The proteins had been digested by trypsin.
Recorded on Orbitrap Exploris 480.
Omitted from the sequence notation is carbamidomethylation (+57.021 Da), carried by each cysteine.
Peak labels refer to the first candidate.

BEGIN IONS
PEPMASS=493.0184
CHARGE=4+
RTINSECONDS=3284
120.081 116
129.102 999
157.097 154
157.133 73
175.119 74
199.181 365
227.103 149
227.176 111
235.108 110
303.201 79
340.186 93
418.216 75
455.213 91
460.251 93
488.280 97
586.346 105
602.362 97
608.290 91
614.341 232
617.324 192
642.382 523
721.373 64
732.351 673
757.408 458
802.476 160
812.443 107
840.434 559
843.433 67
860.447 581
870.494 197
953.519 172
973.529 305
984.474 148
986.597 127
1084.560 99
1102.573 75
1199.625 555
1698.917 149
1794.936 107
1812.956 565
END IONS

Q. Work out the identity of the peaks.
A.
mz,ion
120.081,imm. F
129.102,a2
157.097,b2
175.119,y1
227.103,int PE
340.186,int PEI
418.216,int NFR
488.280,y4
617.324,y5
732.351,y6
860.447,y7
973.529,y8
1084.560,y9-H2O
1102.573,y9
1199.625,y10
1698.917,y14
1794.936,b16
1812.956,y15

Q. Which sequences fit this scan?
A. GVNFRPVPEIKDEELAR
Match confidence: confident

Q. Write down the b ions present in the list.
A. b2 and b16.

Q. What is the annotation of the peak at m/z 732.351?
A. m/z: 732.351 | Ion: y6 | Description: the last 6 residues (DEELAR), charge 1+

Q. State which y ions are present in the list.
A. y1, y4, y5, y6, y7, y8, y9, y10, y14 and y15.